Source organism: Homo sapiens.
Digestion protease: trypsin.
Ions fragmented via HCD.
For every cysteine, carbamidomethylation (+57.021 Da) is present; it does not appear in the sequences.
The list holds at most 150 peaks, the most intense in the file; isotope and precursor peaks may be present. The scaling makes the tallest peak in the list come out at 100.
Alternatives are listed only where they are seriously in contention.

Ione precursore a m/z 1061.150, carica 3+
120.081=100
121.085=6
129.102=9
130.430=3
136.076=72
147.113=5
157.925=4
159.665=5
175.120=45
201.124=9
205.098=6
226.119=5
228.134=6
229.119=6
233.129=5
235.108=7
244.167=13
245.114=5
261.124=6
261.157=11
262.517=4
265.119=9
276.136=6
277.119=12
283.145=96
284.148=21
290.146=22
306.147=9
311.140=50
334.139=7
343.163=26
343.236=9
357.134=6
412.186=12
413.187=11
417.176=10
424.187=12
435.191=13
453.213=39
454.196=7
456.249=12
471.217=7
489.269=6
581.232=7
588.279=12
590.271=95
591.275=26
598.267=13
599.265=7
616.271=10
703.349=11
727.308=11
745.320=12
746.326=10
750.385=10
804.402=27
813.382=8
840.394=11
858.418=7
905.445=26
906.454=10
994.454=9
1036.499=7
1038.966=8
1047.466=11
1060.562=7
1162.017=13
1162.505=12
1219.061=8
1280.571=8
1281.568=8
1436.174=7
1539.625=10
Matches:
1. FYTGFEINDQTGNALTENEMTTIHYDR picked at isotope +1: good
Modifications: none; Elemental formula: C138H202N36O49S; Share of listed intensity explained: 77%; Bonds covered: 14 of 26; Protein: RNA helicase aquarius (AQR, O60306); Residues: 307-333; Observed mass: 3180.428 Da (M+1 peak)
Peaks accounted for: 120.08: imm. F, 283.15: a2, 590.27: y4, 136.08: imm. Y, 311.14: b2, 175.12: y1, 453.21: y3, 804.40: y6, 343.16: int. IND, 591.28: y4 13C, 905.45: y7, 290.15: y2, 284.15: a2 13C, 598.27: b5-H2O, 435.19: y3-H2O, 1162.02: y20^2+, 588.28: a5, 745.32: b6, 277.12: int. FE, 412.19: b3, 727.31: b6-H2O, 840.39: b7-H2O, 703.35: y5, 1047.47: y18^2+, 746.33: b6 13C, 616.27: b5, 906.45: y7 13C, 265.12: int. YT, 306.15: int. TGF, 1038.97: y18-NH3^2+, 858.42: b7, 471.22: int. INDQ, 1036.50: y8, 599.27: b5-H2O 13C, 334.14: int. GFE, 205.10: int. GF, 121.09: imm. F 13C, 228.13: int. IN